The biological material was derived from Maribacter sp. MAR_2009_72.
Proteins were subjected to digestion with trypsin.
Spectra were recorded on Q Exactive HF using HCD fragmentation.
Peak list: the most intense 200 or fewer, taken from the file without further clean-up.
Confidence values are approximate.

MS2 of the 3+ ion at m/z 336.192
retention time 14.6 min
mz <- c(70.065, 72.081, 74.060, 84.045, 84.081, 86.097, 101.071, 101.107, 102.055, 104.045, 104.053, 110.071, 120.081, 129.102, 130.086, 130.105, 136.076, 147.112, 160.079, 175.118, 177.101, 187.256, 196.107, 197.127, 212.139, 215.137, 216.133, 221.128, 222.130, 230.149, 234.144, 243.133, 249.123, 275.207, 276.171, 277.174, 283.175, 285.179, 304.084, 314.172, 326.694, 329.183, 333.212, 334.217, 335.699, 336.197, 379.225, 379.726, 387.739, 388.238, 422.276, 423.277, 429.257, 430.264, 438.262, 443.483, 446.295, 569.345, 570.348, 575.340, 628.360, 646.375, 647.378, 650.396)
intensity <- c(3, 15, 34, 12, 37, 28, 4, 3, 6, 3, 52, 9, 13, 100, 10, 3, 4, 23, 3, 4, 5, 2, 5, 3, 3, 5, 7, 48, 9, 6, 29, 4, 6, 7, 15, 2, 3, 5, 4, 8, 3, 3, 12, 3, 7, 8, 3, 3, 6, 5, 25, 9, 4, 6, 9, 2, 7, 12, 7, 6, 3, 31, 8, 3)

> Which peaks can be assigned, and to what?
147.112	y1
74.060	y1^2
234.144	y2
333.212	y3
446.295	y4
575.340	y5
646.375	y6
387.739	y7^2
438.262	y8^2
129.102	y1-H2O
130.086	y1-NH3
216.133	y2-H2O
215.137	y4-NH3^2
628.360	y6-H2O
379.225	y7-NH3^2
429.257	y8-H2O^2
212.139	internal TK-H2O
230.149	internal TK
243.133	internal EI
314.172	internal AEI
329.183	internal KAE
72.081	imm. V
84.045	imm. E-H2O
84.081	imm. K-NH3
86.097	imm. L/I
101.107	imm. K
102.055	imm. E
104.053	imm. M
130.105	y1-H2O 13C
334.217	y3 13C
379.726	y7-NH3^2 13C
388.238	y7^2 13C
647.378	y6 13C

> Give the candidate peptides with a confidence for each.
MTKAEIVSK
Reliability: 0.99

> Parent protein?
DNA-binding protein HU-beta (SAMN05192540_0850, A0A1H4KAZ0, Maribacter dokdonensis), residues 1 to 9; it is shared, with other genes numbering 1.

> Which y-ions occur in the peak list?
y1, y2, y3, y4, y5, y6, y7 and y8.

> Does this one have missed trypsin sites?
The sequence shows 1: after K3.

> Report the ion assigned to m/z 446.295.
That peak, m/z 446.295, is y4: the last 4 residues (IVSK), charge 1+.